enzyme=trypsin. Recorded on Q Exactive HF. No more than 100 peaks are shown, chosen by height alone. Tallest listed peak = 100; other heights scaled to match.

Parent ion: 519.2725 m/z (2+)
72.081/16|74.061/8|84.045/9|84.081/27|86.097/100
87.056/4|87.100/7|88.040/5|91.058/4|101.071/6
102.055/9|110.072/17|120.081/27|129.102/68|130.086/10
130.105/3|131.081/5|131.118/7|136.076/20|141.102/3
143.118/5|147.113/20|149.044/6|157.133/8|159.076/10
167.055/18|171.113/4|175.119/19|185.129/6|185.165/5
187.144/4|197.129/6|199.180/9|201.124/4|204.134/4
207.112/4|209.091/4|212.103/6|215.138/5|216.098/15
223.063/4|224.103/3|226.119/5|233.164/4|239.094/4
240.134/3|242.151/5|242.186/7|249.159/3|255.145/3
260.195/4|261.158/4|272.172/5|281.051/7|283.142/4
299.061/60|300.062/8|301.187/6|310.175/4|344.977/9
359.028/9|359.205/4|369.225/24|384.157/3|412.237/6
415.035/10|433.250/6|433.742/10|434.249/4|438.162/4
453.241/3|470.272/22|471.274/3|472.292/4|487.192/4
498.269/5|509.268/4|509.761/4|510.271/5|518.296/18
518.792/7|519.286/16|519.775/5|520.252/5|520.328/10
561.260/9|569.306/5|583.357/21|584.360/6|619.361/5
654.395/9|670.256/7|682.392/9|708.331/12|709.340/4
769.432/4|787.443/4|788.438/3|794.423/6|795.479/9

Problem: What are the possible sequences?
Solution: DGPNALTPPR (99%)

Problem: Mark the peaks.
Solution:
| m/z | ion |
|---|---|
| 74.061 | imm T |
| 86.097 | imm L/I |
| 87.056 | imm N |
| 87.100 | imm L/I M+1 |
| 88.040 | a1 |
| 175.119 | y1 |
| 255.145 | y2-NH3 |
| 272.172 | y2 |
| 283.142 | internal-PNA |
| 369.225 | y3 |
| 433.250 | y8++ |
| 438.162 | b5-NH3 |
| 470.272 | y4 |
| 471.274 | y4 M+1 |
| 510.271 | precursor-H2O++ |
| 583.357 | y5 |
| 584.360 | y5 M+1 |
| 654.395 | y6 |

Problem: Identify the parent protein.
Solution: Sodium/potassium-transporting ATPase subunit alpha (A0A7M7IQN1), residues 96 to 105; it is shared, with other genes numbering 11.